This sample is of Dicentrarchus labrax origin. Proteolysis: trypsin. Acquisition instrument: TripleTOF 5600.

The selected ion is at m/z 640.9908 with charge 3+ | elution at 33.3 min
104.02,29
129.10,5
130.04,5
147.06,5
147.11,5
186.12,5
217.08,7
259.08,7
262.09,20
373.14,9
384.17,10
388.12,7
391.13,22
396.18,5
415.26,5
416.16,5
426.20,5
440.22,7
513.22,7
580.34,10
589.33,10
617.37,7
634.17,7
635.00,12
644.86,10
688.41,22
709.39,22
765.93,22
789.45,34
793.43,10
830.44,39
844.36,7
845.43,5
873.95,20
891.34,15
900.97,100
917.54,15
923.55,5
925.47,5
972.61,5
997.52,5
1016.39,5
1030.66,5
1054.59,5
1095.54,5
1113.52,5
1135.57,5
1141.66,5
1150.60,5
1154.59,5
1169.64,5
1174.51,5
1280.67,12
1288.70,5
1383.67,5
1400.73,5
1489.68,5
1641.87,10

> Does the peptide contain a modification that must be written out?
Yes. What should be reported: propionamide on C1.

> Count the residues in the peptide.
A total of 16 residues.

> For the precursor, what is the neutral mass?
Subtract 1.00728 from the m/z and multiply the result by 3: 1919.951 Da.

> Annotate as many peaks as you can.
147.11 = y_1 +K | 589.33 = y_5 | 688.41 = y_6 +V | 789.45 = y_7 +T | 917.54 = y_8 +K | 580.34 = y_10++ +EL | 1288.70 = y_11 +E | 644.86 = y_11++ | 709.39 = y_12++ +E | 765.93 = y_13++ +L | 830.44 = y_14++ +E | 873.95 = y_15++ +S | 262.09 = b_2 +C[Propionamide]S | 391.13 = b_3 +E | 891.34 = b_7 | 1141.66 = y_10-H2O | 1400.73 = y_12-NH3 | 1641.87 = y_14-H2O | 635.00 = p-H2O+++ | 217.08 = SE internal

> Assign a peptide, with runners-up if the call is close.
C[Propionamide]SELEEELKTVTNNLK
Assignment confidence: firm

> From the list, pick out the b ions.
b2, b3 and b7.